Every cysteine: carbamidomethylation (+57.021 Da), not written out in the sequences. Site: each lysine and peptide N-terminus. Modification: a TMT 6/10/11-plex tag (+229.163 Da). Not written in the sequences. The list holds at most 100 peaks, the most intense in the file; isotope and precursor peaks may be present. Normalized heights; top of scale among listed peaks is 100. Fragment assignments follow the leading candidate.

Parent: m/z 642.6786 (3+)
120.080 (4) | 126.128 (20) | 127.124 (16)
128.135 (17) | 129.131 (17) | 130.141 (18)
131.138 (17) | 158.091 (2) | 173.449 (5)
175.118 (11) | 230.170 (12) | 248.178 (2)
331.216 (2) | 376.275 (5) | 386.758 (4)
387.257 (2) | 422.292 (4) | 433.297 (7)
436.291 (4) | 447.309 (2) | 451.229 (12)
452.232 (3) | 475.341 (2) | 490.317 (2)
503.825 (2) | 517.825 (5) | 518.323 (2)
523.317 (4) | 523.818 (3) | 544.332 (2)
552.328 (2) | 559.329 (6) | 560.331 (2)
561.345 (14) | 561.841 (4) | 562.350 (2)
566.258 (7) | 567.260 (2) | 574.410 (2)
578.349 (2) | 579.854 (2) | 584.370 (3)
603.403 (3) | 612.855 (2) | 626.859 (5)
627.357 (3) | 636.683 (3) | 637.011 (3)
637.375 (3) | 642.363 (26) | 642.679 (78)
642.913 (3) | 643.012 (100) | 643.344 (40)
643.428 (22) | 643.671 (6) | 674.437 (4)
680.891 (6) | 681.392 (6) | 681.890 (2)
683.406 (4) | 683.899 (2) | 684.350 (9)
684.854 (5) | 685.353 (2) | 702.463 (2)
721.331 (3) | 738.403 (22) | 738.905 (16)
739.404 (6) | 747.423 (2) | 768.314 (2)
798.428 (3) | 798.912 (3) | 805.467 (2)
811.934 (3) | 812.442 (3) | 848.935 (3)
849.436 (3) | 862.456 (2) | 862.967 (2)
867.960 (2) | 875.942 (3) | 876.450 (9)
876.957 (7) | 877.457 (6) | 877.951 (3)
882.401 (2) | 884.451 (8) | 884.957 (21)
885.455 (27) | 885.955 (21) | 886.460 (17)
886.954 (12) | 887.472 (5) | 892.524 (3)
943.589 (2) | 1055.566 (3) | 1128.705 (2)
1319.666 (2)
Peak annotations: 120.080: F immonium | 126.128: reporter | 127.124: reporter | 128.135: reporter | 129.131: reporter | 130.141: reporter | 131.138: reporter | 158.091: y1-NH3 | 175.118: y1 | 230.170: intact tag | 331.216: b1 | 451.229: y3 | 452.232: y3 iso1 | 523.317: b5++ | 523.818: b5++ iso1 | 559.329: b3 | 560.331: b3 iso1 | 566.258: y4 | 567.260: y4 iso1 | 579.854: b6++ | 636.683: parent-H2O+++ | 637.011: parent-H2O+++ iso1 | 642.679: parent+++ | 643.012: parent+++ iso1 | 643.344: parent+++ iso2 | 680.891: b8++ | 681.392: b8++ iso1 | 681.890: b8++ iso2 | 684.350: y9++ | 684.854: y9++ iso1 | 685.353: y9++ iso2 | 738.403: b9++ | 738.905: b9++ iso1 | 739.404: b9++ iso2 | 768.314: y6 | 811.934: b10++ | 812.442: b10++ iso1 | 876.450: b11++ | 876.957: b11++ iso1 | 877.457: b11++ iso2 | 877.951: b11++ iso3
Top hit: TLDKELSN[Deamidated]DFER (0.98)
Calculated mass: 1925.0148 Da
Error: -0.4 ppm
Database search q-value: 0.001
Protein match: Annexin D1 (ANN1, Q9SYT0)
Residues: 64-75
Organism: Arabidopsis thaliana
Neutral mass: 1925.014 Da
Residues the ladder does not order: L2-D3, K4-E5, S7-N8

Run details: The origin of the sample is Arabidopsis thaliana. Sample conditions: material: seedling. The protein sample was treated with trypsin for digestion. Instrument: Q Exactive; fragmentation: HCD.